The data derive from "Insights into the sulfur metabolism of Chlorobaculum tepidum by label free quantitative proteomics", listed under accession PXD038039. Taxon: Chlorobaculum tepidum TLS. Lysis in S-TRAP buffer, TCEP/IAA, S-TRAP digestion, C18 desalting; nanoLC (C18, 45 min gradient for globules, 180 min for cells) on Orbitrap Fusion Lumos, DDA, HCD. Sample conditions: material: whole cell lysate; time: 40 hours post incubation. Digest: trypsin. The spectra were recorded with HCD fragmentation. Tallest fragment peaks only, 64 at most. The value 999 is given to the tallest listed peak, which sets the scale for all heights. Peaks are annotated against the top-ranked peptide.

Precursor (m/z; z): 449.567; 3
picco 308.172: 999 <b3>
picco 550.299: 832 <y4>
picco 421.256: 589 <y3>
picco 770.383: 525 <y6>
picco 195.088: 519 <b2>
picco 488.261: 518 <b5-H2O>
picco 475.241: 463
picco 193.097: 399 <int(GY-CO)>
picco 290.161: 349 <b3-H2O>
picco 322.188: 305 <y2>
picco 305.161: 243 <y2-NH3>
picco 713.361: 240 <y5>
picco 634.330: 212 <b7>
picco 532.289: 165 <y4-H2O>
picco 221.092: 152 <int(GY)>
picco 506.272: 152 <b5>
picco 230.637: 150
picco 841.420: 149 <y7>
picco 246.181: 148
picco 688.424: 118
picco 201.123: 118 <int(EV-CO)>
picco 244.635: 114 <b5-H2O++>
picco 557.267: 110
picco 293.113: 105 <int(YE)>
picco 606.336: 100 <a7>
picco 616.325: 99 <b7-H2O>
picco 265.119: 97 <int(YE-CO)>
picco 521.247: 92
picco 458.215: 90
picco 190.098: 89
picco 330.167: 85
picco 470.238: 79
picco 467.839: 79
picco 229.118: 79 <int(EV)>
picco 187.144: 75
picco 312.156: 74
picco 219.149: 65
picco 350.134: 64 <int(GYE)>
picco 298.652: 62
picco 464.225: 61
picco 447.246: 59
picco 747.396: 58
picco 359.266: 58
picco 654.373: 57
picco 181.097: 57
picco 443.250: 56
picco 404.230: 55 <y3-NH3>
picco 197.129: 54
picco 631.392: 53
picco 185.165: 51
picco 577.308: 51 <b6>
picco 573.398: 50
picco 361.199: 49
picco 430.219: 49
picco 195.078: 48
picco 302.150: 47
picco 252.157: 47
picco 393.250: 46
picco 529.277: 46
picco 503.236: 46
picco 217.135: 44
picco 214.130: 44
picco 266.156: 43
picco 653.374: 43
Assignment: HGIPTAGYEVFR (confidence 99%)
Calculated mass: 1345.6779 Da
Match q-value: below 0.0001
Measured neutral mass: 1345.679 Da